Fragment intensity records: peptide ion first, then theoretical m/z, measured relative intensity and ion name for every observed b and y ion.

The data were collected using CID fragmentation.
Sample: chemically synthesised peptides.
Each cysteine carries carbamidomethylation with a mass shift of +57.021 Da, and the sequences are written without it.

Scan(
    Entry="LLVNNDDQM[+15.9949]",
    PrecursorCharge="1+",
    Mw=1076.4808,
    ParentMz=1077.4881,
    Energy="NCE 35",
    peak_list=[(964.404, 3, "y8+"), (912.442, 97, "b8+"), (851.320, 100, "y7+"), (784.384, 59, "b7+"), (752.252, 80, "y6+"), (669.357, 38, "b6+"), (638.209, 27, "y5+"), (554.330, 13, "b5+"), (524.166, 7, "y4+"), (440.287, 2, "b4+"), (409.139, 10, "y3+"), (326.244, 6, "b3+")]
)

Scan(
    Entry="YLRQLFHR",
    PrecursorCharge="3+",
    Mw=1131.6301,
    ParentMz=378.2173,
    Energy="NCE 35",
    peak_list=[(821.467, 2, "b6+"), (674.398, 12, "b5+"), (572.330, 4, "y4+"), (561.314, 12, "b4+"), (485.291, 50, "y7++"), (479.767, 16, "b7++"), (459.246, 57, "y3+"), (433.256, 4, "b3+"), (428.749, 100, "y6++"), (411.237, 4, "b6++"), (350.698, 4, "y5++"), (337.703, 7, "b5++"), (312.178, 52, "y2+"), (286.669, 4, "y4++"), (281.161, 6, "b4++"), (277.155, 7, "b2+"), (230.127, 9, "y3++"), (175.119, 15, "y1+"), (156.593, 6, "y2++")]
)

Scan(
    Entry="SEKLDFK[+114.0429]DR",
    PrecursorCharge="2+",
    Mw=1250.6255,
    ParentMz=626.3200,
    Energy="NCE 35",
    peak_list=[(1077.521, 11, "b8+"), (1035.558, 8, "y7+"), (962.494, 6, "b7+"), (907.463, 61, "y6+"), (794.379, 79, "y5+"), (720.356, 4, "b6+"), (679.352, 44, "y4+"), (582.804, 6, "y8++"), (573.288, 27, "b5+"), (539.264, 1, "b8++"), (532.284, 14, "y3+"), (518.283, 100, "y7++"), (458.261, 28, "b4+"), (345.177, 6, "b3+"), (290.146, 4, "y2+"), (217.082, 2, "b2+")]
)

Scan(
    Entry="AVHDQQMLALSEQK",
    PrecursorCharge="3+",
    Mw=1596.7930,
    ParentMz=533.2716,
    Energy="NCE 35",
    peak_list=[(994.477, 10, "b9+"), (923.440, 8, "b8+"), (919.492, 1, "y8+"), (810.356, 19, "b7+"), (788.451, 18, "y7+"), (726.351, 17, "b13++"), (679.316, 5, "b6+"), (675.367, 73, "y6+"), (662.322, 5, "b12++"), (604.330, 66, "y5+"), (597.800, 29, "b11++"), (588.308, 5, "y10++"), (554.284, 35, "b10++"), (524.279, 5, "y9++"), (497.742, 100, "b9++"), (491.246, 64, "y4+"), (462.224, 84, "b8++"), (460.250, 5, "y8++"), (423.199, 6, "b4+"), (405.682, 29, "b7++"), (404.214, 17, "y3+"), (394.729, 6, "y7++"), (340.162, 4, "b6++"), (338.187, 9, "y6++"), (302.669, 4, "y5++"), (275.171, 3, "y2+")]
)

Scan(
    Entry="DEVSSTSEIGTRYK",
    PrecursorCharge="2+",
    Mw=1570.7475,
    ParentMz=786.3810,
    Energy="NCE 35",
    peak_list=[(1425.649, 8, "b13+"), (1327.685, 6, "y12+"), (1262.586, 19, "b12+"), (1228.617, 53, "y11+"), (1141.585, 38, "y10+"), (1106.485, 4, "b11+"), (1054.553, 39, "y9+"), (1005.437, 2, "b10+"), (953.505, 50, "y8+"), (948.416, 7, "b9+"), (866.473, 24, "y7+"), (835.332, 5, "b8+"), (737.430, 70, "y6+"), (728.868, 88, "y13++"), (713.328, 10, "b13++"), (706.289, 6, "b7+"), (664.346, 88, "y12++"), (631.797, 1, "b12++"), (624.346, 100, "y5+"), (619.257, 3, "b6+"), (614.812, 63, "y11++"), (571.296, 16, "y10++"), (567.325, 16, "y4+"), (527.780, 5, "y9++"), (518.209, 4, "b5+"), (466.277, 15, "y3+"), (431.177, 11, "b4+"), (344.145, 13, "b3+"), (310.176, 11, "y2+"), (245.077, 18, "b2+")]
)

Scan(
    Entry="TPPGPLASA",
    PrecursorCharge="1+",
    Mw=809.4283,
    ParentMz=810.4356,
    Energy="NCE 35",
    peak_list=[(721.388, 18, "b8+"), (709.388, 36, "y8+"), (634.356, 34, "b7+"), (612.335, 100, "y7+"), (563.319, 5, "b6+"), (515.282, 2, "y6+"), (458.261, 11, "y5+")]
)

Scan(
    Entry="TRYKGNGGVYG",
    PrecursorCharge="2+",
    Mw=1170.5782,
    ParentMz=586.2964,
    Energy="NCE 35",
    peak_list=[(933.490, 46, "b9+"), (914.437, 8, "y9+"), (834.422, 12, "b8+"), (777.400, 8, "b7+"), (751.373, 3, "y8+"), (720.379, 20, "b6+"), (623.278, 7, "y7+"), (606.336, 7, "b5+"), (566.257, 3, "y6+"), (549.314, 100, "b4+"), (535.773, 50, "y10++"), (467.249, 61, "b9++"), (452.214, 3, "y5+"), (421.219, 11, "b3+"), (417.714, 1, "b8++"), (389.204, 4, "b7++"), (360.693, 4, "b6++"), (338.171, 3, "y3+"), (258.156, 14, "b2+"), (239.103, 33, "y2+")]
)

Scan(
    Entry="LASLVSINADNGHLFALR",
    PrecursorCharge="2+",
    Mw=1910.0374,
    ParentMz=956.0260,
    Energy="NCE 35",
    peak_list=[(1736.933, 15, "b17+"), (1623.849, 8, "b16+"), (1552.812, 18, "b15+"), (1526.807, 13, "y14+"), (1427.739, 76, "y13+"), (1405.743, 21, "b14+"), (1340.707, 23, "y12+"), (1292.659, 14, "b13+"), (1227.623, 100, "y11+"), (1155.600, 3, "b12+"), (1113.580, 32, "y10+"), (1098.579, 2, "b11+"), (1042.543, 33, "y9+"), (984.536, 4, "b10+"), (927.516, 51, "y8+"), (899.484, 4, "y17++"), (869.509, 5, "b9+"), (868.970, 2, "b17++"), (863.965, 19, "y16++"), (820.449, 11, "y15++"), (813.473, 16, "y7+"), (812.428, 6, "b16++"), (798.472, 3, "b8+"), (763.907, 12, "y14++"), (756.452, 9, "y6+"), (714.373, 18, "y13++"), (703.375, 1, "b14++"), (684.429, 2, "b7+"), (670.857, 2, "y12++"), (646.833, 2, "b13++"), (619.393, 19, "y5+"), (614.315, 2, "y11++"), (571.345, 4, "b6+"), (506.309, 25, "y4+"), (484.313, 8, "b5+"), (385.245, 4, "b4+"), (359.240, 9, "y3+"), (288.203, 2, "y2+")]
)